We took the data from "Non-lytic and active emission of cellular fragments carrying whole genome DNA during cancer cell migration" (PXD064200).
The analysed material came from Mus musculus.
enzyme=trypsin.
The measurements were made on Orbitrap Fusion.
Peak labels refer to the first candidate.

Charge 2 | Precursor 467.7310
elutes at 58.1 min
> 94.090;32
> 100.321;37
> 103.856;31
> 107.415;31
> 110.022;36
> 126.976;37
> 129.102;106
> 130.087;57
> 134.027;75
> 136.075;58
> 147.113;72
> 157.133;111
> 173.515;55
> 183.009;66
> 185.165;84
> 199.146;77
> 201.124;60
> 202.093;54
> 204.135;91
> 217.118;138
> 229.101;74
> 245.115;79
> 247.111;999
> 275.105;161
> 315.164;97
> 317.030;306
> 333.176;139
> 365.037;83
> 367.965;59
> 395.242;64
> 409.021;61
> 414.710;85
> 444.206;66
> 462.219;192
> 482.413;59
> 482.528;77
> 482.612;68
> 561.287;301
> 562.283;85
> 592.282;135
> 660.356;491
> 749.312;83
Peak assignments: {"y1 +K": 147.11, "y2 +G": 204.14, "y3 +E": 333.18, "y4 +E": 462.22, "y5 +V": 561.29, "y6 +V": 660.36, "b2 +C(+58.01)I": 275.11, "y1-H2O": 129.10, "y1-NH3": 130.09, "y3-H2O": 315.16, "y4-H2O": 444.21, "a1": 134.03, "a2": 247.11, "internal-VV": 199.15}
Potential peptides:
1) C(+58.01)IVVEEGK, 99%
PTMs: carboxymethylation on C1
Elemental formula: C39H67N9O15S
Calculated mass: 933.4477 Da
Error: -0.3 ppm
Intensity explained: 58%
Organism: Mus musculus
Measured neutral mass: 933.447 Da
Order not shown by the fragments: C1-I2